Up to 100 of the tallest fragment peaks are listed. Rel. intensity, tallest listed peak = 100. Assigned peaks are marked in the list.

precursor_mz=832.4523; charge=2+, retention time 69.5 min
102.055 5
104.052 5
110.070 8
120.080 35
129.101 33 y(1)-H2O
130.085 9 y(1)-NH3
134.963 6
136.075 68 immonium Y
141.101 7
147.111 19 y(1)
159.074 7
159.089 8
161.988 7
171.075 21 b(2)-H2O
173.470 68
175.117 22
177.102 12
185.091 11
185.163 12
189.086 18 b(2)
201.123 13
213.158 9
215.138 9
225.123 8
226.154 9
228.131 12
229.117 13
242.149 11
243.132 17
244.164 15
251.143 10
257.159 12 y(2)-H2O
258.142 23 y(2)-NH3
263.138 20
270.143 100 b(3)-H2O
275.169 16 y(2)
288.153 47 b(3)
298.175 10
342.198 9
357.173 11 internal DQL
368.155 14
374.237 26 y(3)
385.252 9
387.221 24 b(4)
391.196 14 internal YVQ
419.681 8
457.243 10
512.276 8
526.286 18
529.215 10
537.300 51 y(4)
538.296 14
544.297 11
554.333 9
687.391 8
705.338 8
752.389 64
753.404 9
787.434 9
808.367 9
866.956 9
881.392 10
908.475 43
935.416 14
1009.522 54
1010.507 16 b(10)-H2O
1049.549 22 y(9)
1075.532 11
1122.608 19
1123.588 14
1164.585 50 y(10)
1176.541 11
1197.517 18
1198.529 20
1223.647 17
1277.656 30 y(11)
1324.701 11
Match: STVVLDGDQLVYVQK (99%)
Chemical formula: C74H122N18O25 | Theoretical neutral mass: 1662.8829 Da | Bond coverage: 9 of 14 | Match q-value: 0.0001 | Neutral mass: 1662.890 Da

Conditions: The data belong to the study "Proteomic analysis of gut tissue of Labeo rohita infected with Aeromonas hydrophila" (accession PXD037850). Species sampled: Labeo rohita. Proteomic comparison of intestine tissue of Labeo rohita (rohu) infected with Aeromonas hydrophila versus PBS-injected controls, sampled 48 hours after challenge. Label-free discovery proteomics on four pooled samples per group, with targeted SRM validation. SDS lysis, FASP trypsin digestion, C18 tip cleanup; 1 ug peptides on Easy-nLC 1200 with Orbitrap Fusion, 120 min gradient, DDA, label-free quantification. Conditions of this sample: material: intestine tissue; treatment: vehicle (PBS injection); time: 48 hours post infection. Cleaved with trypsin. MS2 spectra: HCD, acquired on Orbitrap Fusion.